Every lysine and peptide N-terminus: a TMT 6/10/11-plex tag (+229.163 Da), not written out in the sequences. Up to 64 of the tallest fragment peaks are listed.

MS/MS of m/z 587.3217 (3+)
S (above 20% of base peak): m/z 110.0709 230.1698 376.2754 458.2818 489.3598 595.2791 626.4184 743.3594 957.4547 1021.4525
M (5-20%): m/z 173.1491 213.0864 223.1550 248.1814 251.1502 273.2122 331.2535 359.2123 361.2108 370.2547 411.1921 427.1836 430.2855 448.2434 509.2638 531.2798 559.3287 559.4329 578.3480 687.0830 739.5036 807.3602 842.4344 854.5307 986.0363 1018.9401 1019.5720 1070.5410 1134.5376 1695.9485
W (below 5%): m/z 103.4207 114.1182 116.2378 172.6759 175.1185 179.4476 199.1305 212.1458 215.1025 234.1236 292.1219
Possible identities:
* MSM(ox)PDVDLHLK | very high, 99%
Chemical formula: C71[13C]8H132N16[15N]2O22S2
Precursor error: +1.1 ppm
Share of listed intensity explained: 76%
Bonds covered: 9 of 10
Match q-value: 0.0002
Neutral mass: 1758.943 Da
Residues whose order the peaks leave open: P4-D5
Annotation: 376.28 = y1 | 489.36 = y2 | 626.42 = y3 | 739.50 = y4 | 370.25 = y4^2+ | 854.53 = y5 | 361.21 = b1 | 448.24 = b2 | 595.28 = b3 | 807.36 = b5 | 1021.45 = b7 | 1134.54 = b8 | 531.28 = b3-CH4SO | 743.36 = b5-CH4SO | 957.45 = b7-CH4SO | 1070.54 = b8-CH4SO | 213.09 = internal PD | 215.10 = internal DV | 223.16 = internal LH-CO | 251.15 = internal LH | 427.18 = internal PDVD | 110.07 = Imm-H | 230.17 = intact tag

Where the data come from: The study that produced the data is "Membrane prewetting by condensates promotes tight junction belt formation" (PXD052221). Taxonomy: Canis lupus familiaris. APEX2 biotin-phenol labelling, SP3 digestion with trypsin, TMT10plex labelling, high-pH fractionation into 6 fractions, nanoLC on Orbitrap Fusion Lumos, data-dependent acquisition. Recorded for this sample: strain: MDCK-II. Proteolytic enzyme: trypsin. MS/MS acquired on Orbitrap Fusion Lumos.